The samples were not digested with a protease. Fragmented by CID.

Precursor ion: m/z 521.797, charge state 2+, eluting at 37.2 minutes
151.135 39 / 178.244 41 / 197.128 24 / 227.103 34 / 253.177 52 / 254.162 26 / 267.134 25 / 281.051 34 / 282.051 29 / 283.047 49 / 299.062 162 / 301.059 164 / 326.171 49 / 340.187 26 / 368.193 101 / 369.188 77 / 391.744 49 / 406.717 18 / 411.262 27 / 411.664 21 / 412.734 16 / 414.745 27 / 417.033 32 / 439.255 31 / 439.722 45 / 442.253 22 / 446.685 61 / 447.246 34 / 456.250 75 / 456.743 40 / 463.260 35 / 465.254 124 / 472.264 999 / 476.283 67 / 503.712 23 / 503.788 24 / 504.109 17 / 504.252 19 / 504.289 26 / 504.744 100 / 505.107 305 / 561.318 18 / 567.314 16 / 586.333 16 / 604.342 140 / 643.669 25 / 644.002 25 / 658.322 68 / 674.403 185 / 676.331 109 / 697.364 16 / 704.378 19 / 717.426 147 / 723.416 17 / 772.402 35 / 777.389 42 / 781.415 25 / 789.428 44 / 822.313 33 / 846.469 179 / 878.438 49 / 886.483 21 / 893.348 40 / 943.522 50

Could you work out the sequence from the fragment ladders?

The precursor, m/z 521.797 with charge state 2+, has neutral mass 1041.579 Da.

y series, reading in from the C-terminus, initial value water plus a proton (19.018):
y 476.283: +457.265 = a stretch of undetermined residues
y 604.342: +128.059 = Q
y 717.426: +113.084 = L/I
y 846.469: +129.043 = E
y 943.522: +97.053 = P
From the last y ion to the intact peptide (MH+): 99.06 = V

b series, N-terminal residue first, counted from a proton (1.007):
b2 197.128: +196.121 = maybe P + V; order not shown
b3 326.171: +129.043 = E
b4 439.255: +113.084 = L/I
b5 567.314: +128.059 = Q
b6 723.416: +156.102 = R
Remaining mass between the last b ion and MH+ - H2O: 301.16 = a stretch of undetermined residues

Sequence with mass gaps: VPELQR<301.16>. Mass does not tell L from I, so L stands for either.

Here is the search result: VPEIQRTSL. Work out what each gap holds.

TSL accounts for the 301.16 gap (calc. 301.164).
Its calculated mass is 1041.582 Da, and the precursor gives 1041.579.

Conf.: near certain
Fragment matches: 472.264 -> y8(2+) | 846.469 -> y7 | 717.426 -> y6 | 604.342 -> y5 | 456.250 -> b8(2+) | 476.283 -> y4 | 943.522 -> y8 | 326.171 -> b3 | 463.260 -> y8-H2O(2+) | 447.246 -> b8-H2O(2+) | 227.103 -> PE internal | 439.255 -> b4 | 411.262 -> a4 | 340.187 -> PEI internal | 197.128 -> b2 | 723.416 -> b6 | 586.333 -> y5-H2O | 412.734 -> b7(2+) | 567.314 -> b5